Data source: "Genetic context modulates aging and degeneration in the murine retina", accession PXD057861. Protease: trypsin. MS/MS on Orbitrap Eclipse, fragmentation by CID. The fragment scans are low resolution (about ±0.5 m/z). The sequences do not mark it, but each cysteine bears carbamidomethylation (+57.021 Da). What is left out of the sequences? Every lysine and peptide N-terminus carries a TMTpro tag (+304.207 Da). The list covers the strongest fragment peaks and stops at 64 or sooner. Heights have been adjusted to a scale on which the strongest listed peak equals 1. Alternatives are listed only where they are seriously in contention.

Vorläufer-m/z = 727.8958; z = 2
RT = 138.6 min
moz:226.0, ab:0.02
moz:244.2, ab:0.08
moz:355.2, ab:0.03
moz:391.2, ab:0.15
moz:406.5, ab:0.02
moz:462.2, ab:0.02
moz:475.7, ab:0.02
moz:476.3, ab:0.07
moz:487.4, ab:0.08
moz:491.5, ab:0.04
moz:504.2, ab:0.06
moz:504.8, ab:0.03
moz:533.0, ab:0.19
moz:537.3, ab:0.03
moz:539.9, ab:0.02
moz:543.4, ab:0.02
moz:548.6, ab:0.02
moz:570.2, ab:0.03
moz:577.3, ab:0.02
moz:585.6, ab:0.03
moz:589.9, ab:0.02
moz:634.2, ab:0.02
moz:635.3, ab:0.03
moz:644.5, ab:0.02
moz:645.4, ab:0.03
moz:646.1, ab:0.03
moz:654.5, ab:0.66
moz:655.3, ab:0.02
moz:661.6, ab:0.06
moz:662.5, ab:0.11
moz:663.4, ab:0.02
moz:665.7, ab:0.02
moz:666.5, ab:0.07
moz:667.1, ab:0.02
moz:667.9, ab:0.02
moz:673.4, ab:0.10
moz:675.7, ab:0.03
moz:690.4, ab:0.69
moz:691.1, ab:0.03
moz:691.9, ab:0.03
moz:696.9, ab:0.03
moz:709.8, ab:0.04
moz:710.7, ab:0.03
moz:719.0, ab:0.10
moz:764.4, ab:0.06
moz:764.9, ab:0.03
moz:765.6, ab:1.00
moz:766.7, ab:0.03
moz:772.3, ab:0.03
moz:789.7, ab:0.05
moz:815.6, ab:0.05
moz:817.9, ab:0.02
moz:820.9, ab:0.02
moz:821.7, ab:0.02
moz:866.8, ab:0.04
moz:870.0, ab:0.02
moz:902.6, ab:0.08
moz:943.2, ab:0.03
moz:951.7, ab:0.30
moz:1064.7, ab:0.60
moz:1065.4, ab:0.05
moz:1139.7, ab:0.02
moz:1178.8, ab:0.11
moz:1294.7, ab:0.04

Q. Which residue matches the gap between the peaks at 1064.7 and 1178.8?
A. Delta = 114.1; match: asparagine (N) (residue mass 114.0).

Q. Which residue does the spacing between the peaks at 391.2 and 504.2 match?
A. For a gap of 113.0, the match is leucine or isoleucine (L/I), with residue mass 113.1.

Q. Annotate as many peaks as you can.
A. 391.2 (y3 +NEE) | 504.2 (y4 +I) | 690.4 (y5 +W) | 902.6 (y7 +LV) | 406.5 (b1 +T) | 666.5 (b3 +FL) | 765.6 (b4 +V) | 951.7 (b5 +W) | 1064.7 (b6 +I) | 1178.8 (b7 +N) | 487.4 (y4-NH3) | 673.4 (y5-NH3) | 719.0 (precursor-H2O(2+)) | 766.7 (b4 isotope)

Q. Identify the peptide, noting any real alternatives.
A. TFLVWINEE 99%

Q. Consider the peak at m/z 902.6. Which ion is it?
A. The ion observed at m/z 902.6 is y7. It represents the last 7 residues (LVWINEE), charge 1+.

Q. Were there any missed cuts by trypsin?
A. Zero.

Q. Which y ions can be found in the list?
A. y3, y4, y5 and y7.

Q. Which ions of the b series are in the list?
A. b1, b3, b4, b5, b6 and b7.